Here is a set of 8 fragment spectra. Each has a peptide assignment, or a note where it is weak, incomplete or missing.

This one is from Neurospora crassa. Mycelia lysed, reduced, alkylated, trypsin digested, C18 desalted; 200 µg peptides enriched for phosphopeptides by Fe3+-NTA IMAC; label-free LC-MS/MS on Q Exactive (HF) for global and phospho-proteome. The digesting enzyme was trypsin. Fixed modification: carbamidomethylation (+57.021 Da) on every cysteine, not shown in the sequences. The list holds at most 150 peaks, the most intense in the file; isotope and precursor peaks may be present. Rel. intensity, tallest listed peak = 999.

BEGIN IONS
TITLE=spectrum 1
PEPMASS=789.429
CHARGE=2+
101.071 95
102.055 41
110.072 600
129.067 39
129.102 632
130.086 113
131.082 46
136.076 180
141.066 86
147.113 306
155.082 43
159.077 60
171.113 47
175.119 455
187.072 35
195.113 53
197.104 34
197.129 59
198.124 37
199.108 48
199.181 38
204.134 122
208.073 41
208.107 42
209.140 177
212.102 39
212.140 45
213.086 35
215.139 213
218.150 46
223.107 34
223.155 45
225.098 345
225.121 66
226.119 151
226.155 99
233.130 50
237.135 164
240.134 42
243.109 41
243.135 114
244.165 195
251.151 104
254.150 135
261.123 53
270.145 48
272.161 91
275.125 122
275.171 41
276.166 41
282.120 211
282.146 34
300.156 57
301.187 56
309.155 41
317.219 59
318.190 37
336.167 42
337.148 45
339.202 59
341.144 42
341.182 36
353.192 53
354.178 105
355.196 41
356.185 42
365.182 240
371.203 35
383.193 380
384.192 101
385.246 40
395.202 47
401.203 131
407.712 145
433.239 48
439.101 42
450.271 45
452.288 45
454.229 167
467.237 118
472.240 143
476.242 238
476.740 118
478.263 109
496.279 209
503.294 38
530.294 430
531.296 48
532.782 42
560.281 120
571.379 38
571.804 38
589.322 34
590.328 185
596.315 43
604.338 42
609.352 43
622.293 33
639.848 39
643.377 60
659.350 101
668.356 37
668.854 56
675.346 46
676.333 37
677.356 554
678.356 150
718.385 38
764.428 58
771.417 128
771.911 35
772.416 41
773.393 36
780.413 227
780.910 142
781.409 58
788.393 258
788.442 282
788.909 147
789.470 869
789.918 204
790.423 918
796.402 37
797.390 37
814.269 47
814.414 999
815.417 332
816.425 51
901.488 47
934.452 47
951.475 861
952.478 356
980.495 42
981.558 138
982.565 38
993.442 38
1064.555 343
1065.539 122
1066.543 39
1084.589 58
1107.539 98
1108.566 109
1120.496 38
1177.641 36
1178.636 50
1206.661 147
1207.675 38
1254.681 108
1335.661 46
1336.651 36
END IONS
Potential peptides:
#1 ELGTLLHHSSNITR | 0.90
Molecular formula: C67H112N22O22 | Bonds covered: 11 of 13 | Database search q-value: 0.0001 | From protein: 60S ribosome biogenesis protein Mak11 (NCU07864, Q7SBU5) | Stretches of unproven order: E1-L2, N11-I12
Annotated peaks:
102.06,a(1)
110.07,imm H
131.08,internal GT-CO
141.07,internal GT-H2O
159.08,internal GT
171.11,internal LG
175.12,y(1)
197.10,internal HS-CO
215.14,a(2)
223.16,internal LH-CO
225.10,internal HS
225.12,b(2)-H2O
243.14,b(2)
251.15,internal LH
272.16,a(3)
275.13,internal HH
276.17,y(2)
282.15,b(3)-H2O
300.16,b(3)
383.19,b(4)-H2O
385.25,internal LGTL
401.20,b(4)
407.71,y(7)++
467.24,y(8)-H2O++
476.24,y(8)++
476.74,y(8)++ 13C
496.28,b(5)-H2O
503.29,y(4)
532.78,y(9)++
589.32,y(10)++
590.33,y(5)
609.35,b(6)-H2O
639.85,y(11)++
659.35,y(6)-H2O
668.36,y(12)++
668.85,y(12)++ 13C
677.36,y(6)
678.36,y(6) 13C
764.43,b(7)
780.41,precursor-H2O++
780.91,precursor-H2O++ 13C
781.41,precursor-H2O++ 13C2
796.40,y(7)-H2O
797.39,y(7)-NH3
814.41,y(7)
815.42,y(7) 13C
816.43,y(7) 13C2
901.49,b(8)
934.45,y(8)-NH3
951.48,y(8)
952.48,y(8) 13C
1064.56,y(9)
1177.64,y(10)
1178.64,y(10) 13C

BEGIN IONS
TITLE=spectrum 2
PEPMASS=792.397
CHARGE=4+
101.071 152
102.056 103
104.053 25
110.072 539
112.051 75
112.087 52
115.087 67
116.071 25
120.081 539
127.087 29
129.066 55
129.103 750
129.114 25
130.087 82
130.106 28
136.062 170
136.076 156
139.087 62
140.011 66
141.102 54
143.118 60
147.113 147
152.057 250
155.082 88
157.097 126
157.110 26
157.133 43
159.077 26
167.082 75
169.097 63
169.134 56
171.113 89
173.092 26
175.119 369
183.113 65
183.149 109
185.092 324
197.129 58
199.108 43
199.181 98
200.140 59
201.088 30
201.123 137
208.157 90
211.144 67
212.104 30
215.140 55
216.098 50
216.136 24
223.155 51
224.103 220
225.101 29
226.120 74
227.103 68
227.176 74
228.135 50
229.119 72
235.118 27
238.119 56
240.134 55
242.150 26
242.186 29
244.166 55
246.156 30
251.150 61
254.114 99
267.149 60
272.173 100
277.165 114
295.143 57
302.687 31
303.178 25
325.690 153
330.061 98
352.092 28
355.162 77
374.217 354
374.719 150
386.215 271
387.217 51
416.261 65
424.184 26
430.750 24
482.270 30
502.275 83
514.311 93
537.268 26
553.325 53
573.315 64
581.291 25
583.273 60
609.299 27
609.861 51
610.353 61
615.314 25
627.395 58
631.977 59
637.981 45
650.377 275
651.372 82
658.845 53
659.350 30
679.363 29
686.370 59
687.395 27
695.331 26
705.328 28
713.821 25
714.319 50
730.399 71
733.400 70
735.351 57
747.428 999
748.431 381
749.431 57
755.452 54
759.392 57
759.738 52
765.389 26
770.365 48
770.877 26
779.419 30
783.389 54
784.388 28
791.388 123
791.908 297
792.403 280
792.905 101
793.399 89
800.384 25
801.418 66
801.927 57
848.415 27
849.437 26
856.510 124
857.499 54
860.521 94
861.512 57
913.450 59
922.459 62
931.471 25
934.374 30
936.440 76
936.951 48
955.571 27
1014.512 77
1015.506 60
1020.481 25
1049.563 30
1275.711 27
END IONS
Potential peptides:
#1 SPS[+79.9663]PGAELDVTEIQHLHSSQILPPHIQR | 0.50
#2 S[+79.9663]PSPGAELDVTEIQHLHSSQILPPHIQR | 0.30
The doubt is over which residue is modified.
Annotated peaks for the leading candidate:
101.07,imm Q
102.06,imm E
110.07,imm H
112.09,imm R-NH3
129.11,imm R
157.10,a(2)
157.11,y(1)-H2O
167.08,b(2)-H2O
175.12,y(1)
185.09,b(2)
226.12,internal PGA
254.11,b(3)-H3PO4
277.17,y(4)++
303.18,y(2)
325.69,y(5)++
352.09,b(3)
355.16,internal PGAE
374.22,y(6)++
374.72,y(6)++ 13C
416.26,y(3)
553.33,y(4)
573.32,internal PPHIQ
583.27,internal PGAELD
650.38,y(5)
730.40,y(6)-NH3
747.43,y(6)
748.43,y(6) 13C
749.43,y(6) 13C2
792.40,precursor++++
860.52,y(7)
934.37,b(9)
1275.71,y(11)

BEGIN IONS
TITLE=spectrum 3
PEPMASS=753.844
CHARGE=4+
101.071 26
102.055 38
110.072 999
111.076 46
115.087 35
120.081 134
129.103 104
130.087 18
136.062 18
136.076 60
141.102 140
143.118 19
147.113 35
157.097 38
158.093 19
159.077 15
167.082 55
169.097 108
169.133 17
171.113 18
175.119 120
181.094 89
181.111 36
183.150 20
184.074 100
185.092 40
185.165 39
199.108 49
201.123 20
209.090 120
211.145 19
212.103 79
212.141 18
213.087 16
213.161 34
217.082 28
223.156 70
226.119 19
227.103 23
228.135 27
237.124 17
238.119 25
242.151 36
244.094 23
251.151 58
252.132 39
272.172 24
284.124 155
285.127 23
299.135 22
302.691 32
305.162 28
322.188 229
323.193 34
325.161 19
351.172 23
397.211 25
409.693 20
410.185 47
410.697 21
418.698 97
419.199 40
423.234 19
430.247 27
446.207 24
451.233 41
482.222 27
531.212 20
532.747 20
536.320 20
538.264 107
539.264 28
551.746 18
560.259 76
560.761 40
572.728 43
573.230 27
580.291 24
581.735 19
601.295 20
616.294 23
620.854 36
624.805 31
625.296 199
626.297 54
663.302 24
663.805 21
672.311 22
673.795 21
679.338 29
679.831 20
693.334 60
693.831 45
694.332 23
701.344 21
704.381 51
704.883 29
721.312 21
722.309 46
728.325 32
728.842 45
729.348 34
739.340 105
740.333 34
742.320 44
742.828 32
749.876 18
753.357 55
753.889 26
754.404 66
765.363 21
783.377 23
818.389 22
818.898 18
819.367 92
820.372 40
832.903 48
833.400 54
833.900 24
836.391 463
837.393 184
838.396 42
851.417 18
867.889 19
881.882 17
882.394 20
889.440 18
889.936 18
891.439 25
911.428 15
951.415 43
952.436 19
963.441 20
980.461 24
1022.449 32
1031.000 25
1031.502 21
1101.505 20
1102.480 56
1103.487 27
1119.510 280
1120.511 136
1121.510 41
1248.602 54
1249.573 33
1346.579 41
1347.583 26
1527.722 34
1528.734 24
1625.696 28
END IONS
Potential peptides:
#1 EPAPSYRQS[+79.9663]FDTLAHIPADPNSSEFR | 0.40
#2 EPAPSYRQSFDT[+79.9663]LAHIPADPNSSEFR | 0.25
#3 EPAPS[+79.9663]YRQSFDTLAHIPADPNSSEFR | 0.20
The doubt is over which residue is modified.
From protein: Uncharacterized protein (NCU09723, Q7S2Q3)
Annotated peaks for the leading candidate:
101.07,imm Q
102.06,a(1)
110.07,imm H
111.08,imm H 13C
120.08,imm F
136.08,imm Y
141.10,internal PA-CO
157.10,internal PS-CO
158.09,y(1)-NH3
167.08,internal PS-H2O
169.10,internal PA
175.12,y(1)
183.15,internal IP-CO
185.09,internal PS
199.11,a(2)
209.09,b(2)-H2O
211.15,internal IP
212.10,internal PN
213.09,internal DP
217.08,internal DT
223.16,internal HI-CO
226.12,y(3)++
227.10,b(2)
251.15,internal HI
284.12,internal PAD
285.13,internal PAD 13C
299.14,internal PNS
305.16,y(2)-NH3
322.19,y(2)
323.19,y(2) 13C
397.21,internal IPAD
409.69,y(7)-H2O++
410.19,y(7)-NH3++
418.70,y(7)++
419.20,y(7)++ 13C
423.23,internal TLAH
451.23,y(3)
482.22,b(5)
538.26,y(4)
539.26,y(4) 13C
551.75,y(10)-NH3++
560.26,y(10)++
560.76,y(10)++ 13C
625.30,y(5)
626.30,y(5) 13C
722.31,y(6)-NH3
739.34,y(6)
783.38,b(7)-H2O
818.39,y(7)-H2O
819.37,y(7)-NH3
820.37,y(7)-NH3 13C
836.39,y(7)
837.39,y(7) 13C
838.40,y(7) 13C2
881.88,b(15)-H2O++
911.43,b(8)-H2O
951.42,y(8)
1022.45,y(9)
1101.51,y(10)-H2O
1102.48,y(10)-NH3
1103.49,y(10)-NH3 13C
1119.51,y(10)
1120.51,y(10) 13C
1121.51,y(10) 13C2
1625.70,b(14)-H2O

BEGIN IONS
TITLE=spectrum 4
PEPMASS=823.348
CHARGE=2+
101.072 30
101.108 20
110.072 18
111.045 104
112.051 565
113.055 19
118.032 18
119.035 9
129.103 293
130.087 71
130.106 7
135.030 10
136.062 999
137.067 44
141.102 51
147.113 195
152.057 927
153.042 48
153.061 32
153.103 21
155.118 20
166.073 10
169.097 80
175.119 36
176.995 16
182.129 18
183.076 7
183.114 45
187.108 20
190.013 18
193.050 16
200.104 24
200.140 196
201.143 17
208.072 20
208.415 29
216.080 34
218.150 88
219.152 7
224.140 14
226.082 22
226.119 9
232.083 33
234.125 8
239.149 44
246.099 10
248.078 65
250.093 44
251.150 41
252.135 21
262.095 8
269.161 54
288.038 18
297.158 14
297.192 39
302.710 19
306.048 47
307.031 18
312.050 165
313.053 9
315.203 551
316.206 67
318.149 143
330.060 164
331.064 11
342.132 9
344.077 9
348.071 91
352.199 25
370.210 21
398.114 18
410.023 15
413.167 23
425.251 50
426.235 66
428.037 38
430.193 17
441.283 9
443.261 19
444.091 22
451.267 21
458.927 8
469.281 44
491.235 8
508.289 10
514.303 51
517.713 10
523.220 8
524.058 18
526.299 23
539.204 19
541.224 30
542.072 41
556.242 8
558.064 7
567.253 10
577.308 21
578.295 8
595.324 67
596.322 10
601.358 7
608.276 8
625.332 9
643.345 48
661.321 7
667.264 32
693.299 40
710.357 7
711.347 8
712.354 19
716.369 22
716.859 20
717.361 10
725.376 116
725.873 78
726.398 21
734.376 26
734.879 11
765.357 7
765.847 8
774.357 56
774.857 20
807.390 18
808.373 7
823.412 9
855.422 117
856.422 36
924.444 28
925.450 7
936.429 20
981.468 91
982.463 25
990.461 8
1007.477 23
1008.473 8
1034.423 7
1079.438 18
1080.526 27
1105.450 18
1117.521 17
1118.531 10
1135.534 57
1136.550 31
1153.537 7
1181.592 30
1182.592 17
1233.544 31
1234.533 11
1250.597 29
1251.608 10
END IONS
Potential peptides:
#1 KAS[+79.9663]TVGS[+79.9663]PDEAQPAK | 0.75
#2 KAST[+79.9663]VGS[+79.9663]PDEAQPAK | 0.25
The doubt is over which residue is modified.
From protein: RanBD1 domain-containing protein (NCU06644, Q1K6W4)
Annotated peaks for the leading candidate:
101.07,imm Q
101.11,a(1)
129.10,y(1)-H2O
130.09,y(1)-NH3
130.11,y(1)-H2O 13C
147.11,y(1)
182.13,b(2)-H2O
183.11,b(2)-NH3
200.14,b(2)
201.14,b(2) 13C
218.15,y(2)
219.15,y(2) 13C
269.16,b(3)-H3PO4
297.16,internal AQP
297.19,y(3)-H2O
315.20,y(3)
316.21,y(3) 13C
342.13,internal PDE
370.21,b(4)-H3PO4
413.17,internal PDEA
425.25,y(4)-H2O
426.24,y(4)-NH3
443.26,y(4)
469.28,b(5)-H3PO4
491.24,y(10)-H3PO4++
514.30,y(5)
517.71,b(10)-H3PO4++
526.30,b(6)-H3PO4
541.22,internal PDEAQ
567.25,b(5)
625.33,y(6)-H2O
643.35,y(6)
693.30,b(7)-H3PO4
774.36,precursor-H3PO4++
774.86,precursor-H3PO4++ 13C
855.42,y(8)
856.42,y(8) 13C
924.44,y(9)-H3PO4
925.45,y(9)-H3PO4 13C
981.47,y(10)-H3PO4
982.46,y(10)-H3PO4 13C
1034.42,b(10)-H3PO4
1079.44,y(10)
1080.53,y(11)-H3PO4
1105.45,b(11)-H3PO4
1181.59,y(12)-H3PO4
1182.59,y(12)-H3PO4 13C

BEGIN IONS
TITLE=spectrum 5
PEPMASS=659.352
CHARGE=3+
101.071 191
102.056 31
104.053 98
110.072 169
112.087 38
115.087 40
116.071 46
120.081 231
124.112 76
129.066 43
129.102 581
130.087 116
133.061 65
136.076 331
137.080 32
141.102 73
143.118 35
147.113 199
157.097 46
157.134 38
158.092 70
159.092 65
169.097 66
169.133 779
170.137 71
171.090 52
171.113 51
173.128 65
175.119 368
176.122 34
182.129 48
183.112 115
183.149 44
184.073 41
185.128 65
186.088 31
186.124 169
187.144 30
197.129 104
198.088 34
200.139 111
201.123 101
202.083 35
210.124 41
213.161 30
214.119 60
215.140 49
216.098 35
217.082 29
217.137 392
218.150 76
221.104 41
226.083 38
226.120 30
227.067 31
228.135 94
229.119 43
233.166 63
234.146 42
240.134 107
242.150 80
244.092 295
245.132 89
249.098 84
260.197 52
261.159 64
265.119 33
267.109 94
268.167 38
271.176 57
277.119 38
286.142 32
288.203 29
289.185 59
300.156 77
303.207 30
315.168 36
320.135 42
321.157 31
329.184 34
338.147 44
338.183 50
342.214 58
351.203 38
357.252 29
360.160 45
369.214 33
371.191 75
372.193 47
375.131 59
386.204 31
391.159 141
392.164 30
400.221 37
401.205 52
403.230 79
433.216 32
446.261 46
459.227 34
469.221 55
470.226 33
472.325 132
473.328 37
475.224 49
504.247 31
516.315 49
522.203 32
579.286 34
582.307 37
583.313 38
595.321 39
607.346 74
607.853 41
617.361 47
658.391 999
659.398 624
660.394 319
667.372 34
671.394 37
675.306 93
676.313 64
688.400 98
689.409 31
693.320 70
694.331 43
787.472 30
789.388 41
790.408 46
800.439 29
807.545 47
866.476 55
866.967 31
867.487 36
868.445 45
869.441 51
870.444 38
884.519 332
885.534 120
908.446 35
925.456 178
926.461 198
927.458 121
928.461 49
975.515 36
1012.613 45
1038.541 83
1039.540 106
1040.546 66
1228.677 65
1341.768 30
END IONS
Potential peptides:
#1 LMDQFLSEKPVATINAAK | 0.99
Molecular formula: C88H146N22O27S | Bonds covered: 14 of 17 | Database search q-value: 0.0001 | From protein: Synaptobrevin homolog YKT6 (NCU08973, Q7S2Z6) | Stretches of unproven order: L1-M2, Q4-F5, S7-E8
Annotated peaks:
101.07,imm Q
102.06,imm E
104.05,imm M
120.08,imm F
129.10,y(1)-H2O
130.09,y(1)-NH3
147.11,y(1)
200.14,y(2)-H2O
201.12,y(2)-NH3
217.14,a(2)
218.15,y(2)
245.13,b(2)
268.17,internal PVA
271.18,y(3)-H2O
289.19,y(3)
329.18,internal TIN
360.16,b(3)
369.21,internal PVAT
375.13,internal MDQ
386.20,y(4)-NH3
391.16,internal DQF
392.16,internal DQF 13C
400.22,internal ATIN
403.23,y(4)
504.25,internal DQFL
516.32,y(5)
522.20,internal MDQF
617.36,y(6)
671.39,y(13)++
688.40,y(7)
689.41,y(7) 13C
787.47,y(8)
800.44,y(15)-NH3++
866.48,y(16)++
884.52,y(9)
1012.61,y(10)
1228.68,y(12)
1341.77,y(13)

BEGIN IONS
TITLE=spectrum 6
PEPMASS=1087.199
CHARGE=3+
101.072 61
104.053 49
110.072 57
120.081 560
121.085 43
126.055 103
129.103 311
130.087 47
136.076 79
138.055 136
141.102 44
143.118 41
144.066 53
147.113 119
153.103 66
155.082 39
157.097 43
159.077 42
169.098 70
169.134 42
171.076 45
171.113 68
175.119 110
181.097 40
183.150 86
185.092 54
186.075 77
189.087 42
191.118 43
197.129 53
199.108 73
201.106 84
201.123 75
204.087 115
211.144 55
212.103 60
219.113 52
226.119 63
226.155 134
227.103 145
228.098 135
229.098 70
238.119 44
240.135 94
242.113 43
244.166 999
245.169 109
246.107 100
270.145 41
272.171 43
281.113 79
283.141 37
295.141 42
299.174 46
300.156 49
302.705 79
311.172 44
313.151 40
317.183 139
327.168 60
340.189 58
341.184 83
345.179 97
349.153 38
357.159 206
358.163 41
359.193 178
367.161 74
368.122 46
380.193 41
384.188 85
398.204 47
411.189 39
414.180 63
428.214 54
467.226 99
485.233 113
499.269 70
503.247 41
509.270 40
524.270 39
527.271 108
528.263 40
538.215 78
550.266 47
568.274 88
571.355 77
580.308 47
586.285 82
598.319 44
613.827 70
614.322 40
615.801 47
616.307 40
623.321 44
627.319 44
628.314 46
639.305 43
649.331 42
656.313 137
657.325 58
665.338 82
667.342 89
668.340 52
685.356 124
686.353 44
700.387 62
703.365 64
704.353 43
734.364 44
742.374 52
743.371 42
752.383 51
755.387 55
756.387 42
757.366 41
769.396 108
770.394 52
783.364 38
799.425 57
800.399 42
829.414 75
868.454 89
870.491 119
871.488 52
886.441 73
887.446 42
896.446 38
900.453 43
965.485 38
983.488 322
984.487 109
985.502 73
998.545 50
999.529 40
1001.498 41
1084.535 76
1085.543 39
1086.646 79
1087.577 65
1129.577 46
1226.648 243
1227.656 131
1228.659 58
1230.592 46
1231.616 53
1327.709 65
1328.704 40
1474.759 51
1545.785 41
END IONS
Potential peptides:
#1 TSGVGTTVGSAT[+79.9663]AGTVSSLAFTPMQGLELVDPK | 0.30
#2 TSGVGTTVGS[+79.9663]ATAGTVSSLAFTPMQGLELVDPK | 0.25
#3 TSGVGTTVGSATAGT[+79.9663]VSSLAFTPMQGLELVDPK | 0.20
The doubt is over which residue is modified.
Annotated peaks for the leading candidate:
101.07,imm Q
104.05,imm M
120.08,imm F
121.09,imm F 13C
129.10,y(1)-H2O
130.09,y(1)-NH3
143.12,internal GL-CO
147.11,y(1)
157.10,internal GV
159.08,internal GT
171.08,b(2)-H2O
171.11,internal GL
181.10,internal TP-H2O
189.09,b(2)
191.12,internal AF-CO
199.11,internal TP
201.12,internal TV
219.11,internal AF
226.16,y(2)-H2O
228.10,b(3)-H2O
244.17,y(2)
245.17,y(2) 13C
246.11,b(3)
299.17,internal QGL
300.16,internal GLE
317.18,a(4)
327.17,b(4)-H2O
341.18,y(3)-H2O
345.18,b(4)
357.16,internal PMQ
358.16,internal PMQ 13C
359.19,y(3)
384.19,b(5)-H2O
414.18,internal PMQG
428.21,internal QGLE
485.23,b(6)-H2O
503.25,b(6)
571.36,y(5)
586.29,b(7)-H2O
613.83,y(11)++
656.31,internal PMQGLE
685.36,b(8)-H2O
686.35,b(8)-H2O 13C
700.39,y(6)
703.37,b(8)
742.37,b(9)-H2O
743.37,b(9)-H2O 13C
829.41,b(10)-H2O
870.49,y(8)
871.49,y(8) 13C
900.45,b(11)-H2O
998.55,y(9)
1001.50,b(12)-H3PO4
1129.58,y(10)
1226.65,y(11)
1227.66,y(11) 13C
1228.66,y(11) 13C2
1230.59,b(15)-H3PO4
1327.71,y(12)
1328.70,y(12) 13C
1474.76,y(13)
1545.79,y(14)

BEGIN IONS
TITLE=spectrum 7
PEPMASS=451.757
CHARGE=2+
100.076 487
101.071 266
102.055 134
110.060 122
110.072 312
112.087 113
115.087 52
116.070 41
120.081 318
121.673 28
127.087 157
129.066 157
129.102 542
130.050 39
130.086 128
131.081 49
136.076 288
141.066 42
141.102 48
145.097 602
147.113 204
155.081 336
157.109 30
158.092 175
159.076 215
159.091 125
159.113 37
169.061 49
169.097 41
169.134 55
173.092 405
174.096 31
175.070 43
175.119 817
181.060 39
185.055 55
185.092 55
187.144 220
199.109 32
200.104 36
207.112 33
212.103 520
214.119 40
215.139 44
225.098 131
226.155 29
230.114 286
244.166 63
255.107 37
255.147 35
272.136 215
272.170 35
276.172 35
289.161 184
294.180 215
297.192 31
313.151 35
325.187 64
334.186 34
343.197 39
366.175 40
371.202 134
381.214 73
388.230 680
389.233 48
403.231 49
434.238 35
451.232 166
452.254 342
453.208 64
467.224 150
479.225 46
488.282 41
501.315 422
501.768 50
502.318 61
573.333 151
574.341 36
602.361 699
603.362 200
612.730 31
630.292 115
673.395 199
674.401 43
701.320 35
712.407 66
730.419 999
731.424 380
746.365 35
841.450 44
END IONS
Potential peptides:
#1 ATGATIVNR | 0.99
Molecular formula: C37H67N13O13 | Bonds covered: 7 of 8 | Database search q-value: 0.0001 | From protein: T-complex protein 1 subunit gamma (NCU01843, F5HG81) | Stretches of unproven order: A1-T2
Annotated peaks:
101.07,internal GA-CO
112.09,imm R-NH3
129.07,internal GA
131.08,internal TG-CO
141.07,internal TG-H2O
145.10,a(2)
155.08,b(2)-H2O
157.11,y(1)-H2O
158.09,y(1)-NH3
159.08,internal TG
173.09,b(2)
174.10,b(2) 13C
175.12,y(1)
187.14,internal TI-CO
212.10,b(3)-H2O
214.12,internal VN
215.14,internal TI
230.11,b(3)
272.14,y(2)-NH3
289.16,y(2)
343.20,internal GATI
371.20,y(3)-NH3
388.23,y(3)
389.23,y(3) 13C
501.32,y(4)
502.32,y(4) 13C
602.36,y(5)
603.36,y(5) 13C
673.40,y(6)
674.40,y(6) 13C
712.41,y(7)-H2O
730.42,y(7)
731.42,y(7) 13C

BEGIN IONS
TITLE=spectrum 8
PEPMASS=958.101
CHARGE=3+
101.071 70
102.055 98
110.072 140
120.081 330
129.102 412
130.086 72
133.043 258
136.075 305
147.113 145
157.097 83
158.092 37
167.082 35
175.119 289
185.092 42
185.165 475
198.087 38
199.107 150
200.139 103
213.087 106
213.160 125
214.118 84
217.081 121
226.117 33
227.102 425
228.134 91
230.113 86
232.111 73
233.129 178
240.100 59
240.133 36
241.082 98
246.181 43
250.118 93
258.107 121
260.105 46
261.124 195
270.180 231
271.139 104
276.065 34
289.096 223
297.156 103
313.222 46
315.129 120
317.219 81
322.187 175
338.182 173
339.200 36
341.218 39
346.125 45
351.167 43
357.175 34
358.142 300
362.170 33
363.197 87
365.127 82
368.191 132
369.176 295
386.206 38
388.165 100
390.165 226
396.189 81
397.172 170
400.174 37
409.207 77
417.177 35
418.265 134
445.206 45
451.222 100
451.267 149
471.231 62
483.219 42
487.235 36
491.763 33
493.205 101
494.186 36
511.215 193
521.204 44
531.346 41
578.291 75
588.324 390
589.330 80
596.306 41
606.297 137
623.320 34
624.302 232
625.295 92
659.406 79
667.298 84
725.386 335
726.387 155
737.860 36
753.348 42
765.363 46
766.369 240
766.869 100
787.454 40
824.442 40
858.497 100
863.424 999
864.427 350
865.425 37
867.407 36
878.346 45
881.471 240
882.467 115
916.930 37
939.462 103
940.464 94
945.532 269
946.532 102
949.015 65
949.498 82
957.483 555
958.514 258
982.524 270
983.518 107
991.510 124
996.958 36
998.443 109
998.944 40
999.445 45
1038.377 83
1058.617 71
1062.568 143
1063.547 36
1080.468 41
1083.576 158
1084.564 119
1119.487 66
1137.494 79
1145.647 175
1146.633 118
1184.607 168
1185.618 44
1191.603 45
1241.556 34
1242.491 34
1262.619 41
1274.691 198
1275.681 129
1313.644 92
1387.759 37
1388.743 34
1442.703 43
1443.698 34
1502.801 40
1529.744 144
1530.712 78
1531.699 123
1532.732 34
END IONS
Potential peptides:
#1 VIGACVNYFDSDGPDAEAKPVTDEFR | 0.90
Molecular formula: C125H186N32O44S | Bonds covered: 16 of 25 | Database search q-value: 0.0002 | From protein: P-type Na(+) transporter (ena-1, Q1K506) | Stretches of unproven order: V1-I2, C5-Y8, F9-D10, S11-G13, P14-D15, T22-D23
Annotated peaks:
102.06,imm E
120.08,imm F
133.04,imm C(cam)
136.08,imm Y
158.09,y(1)-NH3
175.12,y(1)
185.17,a(2)
213.16,b(2)
226.12,y(3)++
270.18,b(3)
289.10,internal GAC
313.22,a(4)
322.19,y(2)
341.22,b(4)
346.13,internal TDE
388.17,internal GACV
451.22,y(3)
596.31,y(10)++
667.30,y(5)
737.86,y(13)++
766.37,y(6)
863.42,y(7)
864.43,y(7) 13C
865.43,y(7) 13C2
867.41,y(16)++
991.51,y(8)
998.44,y(18)++
998.94,y(18)++ 13C
999.45,y(18)++ 13C2
1062.57,y(9)
1191.60,y(10)
1262.62,y(11)